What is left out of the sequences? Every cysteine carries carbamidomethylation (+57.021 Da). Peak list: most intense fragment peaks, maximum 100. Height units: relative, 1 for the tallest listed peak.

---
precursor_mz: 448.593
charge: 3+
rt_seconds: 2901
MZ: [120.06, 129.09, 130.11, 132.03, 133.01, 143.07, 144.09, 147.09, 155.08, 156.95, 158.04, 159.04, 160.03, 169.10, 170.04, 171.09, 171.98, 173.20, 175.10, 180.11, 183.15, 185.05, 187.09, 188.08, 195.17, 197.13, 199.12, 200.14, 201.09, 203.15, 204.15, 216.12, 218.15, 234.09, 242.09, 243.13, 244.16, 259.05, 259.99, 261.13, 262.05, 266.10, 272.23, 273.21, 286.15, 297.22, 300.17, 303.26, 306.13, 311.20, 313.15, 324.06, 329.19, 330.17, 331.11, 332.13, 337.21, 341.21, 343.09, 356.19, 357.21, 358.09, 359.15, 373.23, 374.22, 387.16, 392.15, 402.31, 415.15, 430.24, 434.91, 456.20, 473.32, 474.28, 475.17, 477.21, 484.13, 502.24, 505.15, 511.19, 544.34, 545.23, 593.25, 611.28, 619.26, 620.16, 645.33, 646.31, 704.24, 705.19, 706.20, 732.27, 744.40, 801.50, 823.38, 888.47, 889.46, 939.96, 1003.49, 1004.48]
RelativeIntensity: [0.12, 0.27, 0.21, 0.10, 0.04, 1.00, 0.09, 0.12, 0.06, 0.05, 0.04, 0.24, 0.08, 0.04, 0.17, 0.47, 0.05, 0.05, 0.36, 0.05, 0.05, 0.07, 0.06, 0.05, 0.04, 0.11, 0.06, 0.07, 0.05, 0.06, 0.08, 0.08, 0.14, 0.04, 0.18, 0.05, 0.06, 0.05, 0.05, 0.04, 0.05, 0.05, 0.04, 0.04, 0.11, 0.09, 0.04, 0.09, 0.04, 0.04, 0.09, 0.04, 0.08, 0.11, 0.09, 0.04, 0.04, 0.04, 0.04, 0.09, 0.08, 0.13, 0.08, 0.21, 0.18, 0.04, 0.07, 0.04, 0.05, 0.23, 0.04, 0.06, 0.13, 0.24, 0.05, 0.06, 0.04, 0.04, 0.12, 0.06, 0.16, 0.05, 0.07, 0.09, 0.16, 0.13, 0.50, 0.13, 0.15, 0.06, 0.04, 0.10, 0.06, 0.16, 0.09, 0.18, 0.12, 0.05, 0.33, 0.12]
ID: AVAVDSGVTAVAKR (0.99)
Modifications: none | Backbone bonds with an ion: 12 of 13 | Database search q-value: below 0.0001 | From protein: DNA-directed RNA polymerase subunit beta (rpoB, P0A8V4) | Protein positions: 707-720 | Organism: Escherichia coli | Residues the ladder does not order: A1-V2
Ion assignments:
175.10 → y_1 +R
303.26 → y_2 +K
374.22 → y_3 +A
473.32 → y_4 +V
544.34 → y_5 +A
645.33 → y_6 +T
744.40 → y_7 +V
373.23 → y_7^2
801.50 → y_8 +G
888.47 → y_9 +S
1003.49 → y_10 +D
502.24 → y_10^2
171.09 → b_2 +AV
242.09 → b_3 +A
341.21 → b_4 +V
456.20 → b_5 +D
286.15 → y_2-17
356.19 → y_3-18
143.07 → a_2
545.23 → y_5 13C
646.31 → y_6 13C
889.46 → y_9 13C
1004.48 → y_10 13C

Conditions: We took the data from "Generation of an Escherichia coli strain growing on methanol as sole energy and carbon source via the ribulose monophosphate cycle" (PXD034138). organism=Escherichia coli. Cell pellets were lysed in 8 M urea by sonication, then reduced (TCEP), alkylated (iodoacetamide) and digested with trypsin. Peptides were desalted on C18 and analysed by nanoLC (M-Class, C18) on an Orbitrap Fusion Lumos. Conditions of this sample: material: cells. The protease here was trypsin. Mass spectrometer: Orbitrap Fusion Lumos. Fragment m/z values are accurate only to about 0.5.